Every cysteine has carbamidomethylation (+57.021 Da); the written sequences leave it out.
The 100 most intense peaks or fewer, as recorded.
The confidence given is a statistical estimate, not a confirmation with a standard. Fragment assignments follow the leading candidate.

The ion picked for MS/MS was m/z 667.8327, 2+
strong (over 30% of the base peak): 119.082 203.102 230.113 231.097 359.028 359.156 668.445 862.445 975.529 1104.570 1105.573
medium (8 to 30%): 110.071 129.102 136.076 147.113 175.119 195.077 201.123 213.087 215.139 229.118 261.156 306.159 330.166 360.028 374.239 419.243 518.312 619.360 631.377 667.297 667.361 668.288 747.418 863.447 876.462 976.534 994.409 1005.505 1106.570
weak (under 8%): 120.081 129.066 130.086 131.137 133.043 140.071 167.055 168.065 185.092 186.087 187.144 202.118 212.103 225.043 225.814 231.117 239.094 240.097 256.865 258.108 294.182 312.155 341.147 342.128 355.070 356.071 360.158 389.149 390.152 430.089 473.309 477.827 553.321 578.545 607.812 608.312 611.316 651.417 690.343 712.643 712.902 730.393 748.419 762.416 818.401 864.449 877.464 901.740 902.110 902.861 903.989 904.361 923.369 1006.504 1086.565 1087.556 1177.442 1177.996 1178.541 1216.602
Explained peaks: 129.102 = y1-18 | 130.086 = y1-17 | 147.113 = y1 | 203.102 = a2 | 213.087 = b2-18 | 231.097 = b2 | 261.156 = y2 | 312.155 = b3-18 | 330.166 = b3 | 374.239 = y3 | 473.309 = y4 | 631.377 = y6 | 762.416 = y7 | 876.462 = y8 | 877.464 = y8 iso1 | 1005.505 = y9 | 1006.504 = y9 iso1 | 1086.565 = y10-18 | 1104.570 = y10 | 1105.573 = y10 iso1 | 1106.570 = y10 iso2
Possible peptides: {"TEVENMSAVLNK": "99%"}
Modifications: none
Calculated monoisotopic mass: 1333.6548 Da
Precursor mass error: -2.9 ppm
Explained intensity: 29%
Cleavages seen: 9 of 11
Residues the ladder does not order: T1-E2, S7-A8
Further peaks fit a co-eluting peptide: TQEIDQTVLMR (2+, m/z 667.34): 175.119 = y1 | 230.113 = b2 | 306.159 = y2 | 359.156 = b3 | 419.243 = y3 | 518.312 = y4 | 619.360 = y5 | 747.418 = y6 | 862.445 = y7 | 975.529 = y8

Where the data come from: organism=Phaffia rhodozyma. Sample details: strain: CBS 6938; material: cells; time: 12 h culture; extract: K-ε-GG ubiquitin remnant peptide enrichment. The protease here was trypsin. The instrument in this experiment was Q Exactive HF-X; ions were fragmented by HCD.